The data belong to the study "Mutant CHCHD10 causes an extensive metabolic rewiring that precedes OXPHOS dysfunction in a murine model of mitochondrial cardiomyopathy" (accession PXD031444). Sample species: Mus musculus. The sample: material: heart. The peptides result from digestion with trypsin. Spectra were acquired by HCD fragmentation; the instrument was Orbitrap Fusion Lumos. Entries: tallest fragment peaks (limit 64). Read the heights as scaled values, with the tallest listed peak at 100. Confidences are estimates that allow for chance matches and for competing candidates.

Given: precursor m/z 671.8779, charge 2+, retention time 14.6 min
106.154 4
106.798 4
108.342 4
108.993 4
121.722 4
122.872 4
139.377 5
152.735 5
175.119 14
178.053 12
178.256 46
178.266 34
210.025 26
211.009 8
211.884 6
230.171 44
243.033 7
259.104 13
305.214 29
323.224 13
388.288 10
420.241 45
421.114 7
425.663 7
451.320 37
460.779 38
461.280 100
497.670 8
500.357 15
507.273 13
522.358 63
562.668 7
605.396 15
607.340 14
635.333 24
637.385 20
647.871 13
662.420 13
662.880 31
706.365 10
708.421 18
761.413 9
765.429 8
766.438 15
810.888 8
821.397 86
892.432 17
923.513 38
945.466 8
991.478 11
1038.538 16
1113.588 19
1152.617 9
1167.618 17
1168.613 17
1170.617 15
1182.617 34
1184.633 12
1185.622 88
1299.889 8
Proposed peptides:
  (+304.21)-DSQADAK(+304.21): 0.99
Molecular formula: C44[13C]14H97N11[15N]4O20
Mass error: +2.0 ppm
Cleavages seen: 6 of 6
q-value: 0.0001
From protein: Potassium channel tetramerisation domain containing 12b (Kctd12b, Q8C7J6)
Ions assigned: 305.214 whole tag | 420.241 b1 | 451.320 y1 | 507.273 b2 | 522.358 y2 | 607.340 a3 | 635.333 b3 | 637.385 y3 | 706.365 b4 | 708.421 y4 | 821.397 b5 | 892.432 b6 | 923.513 y6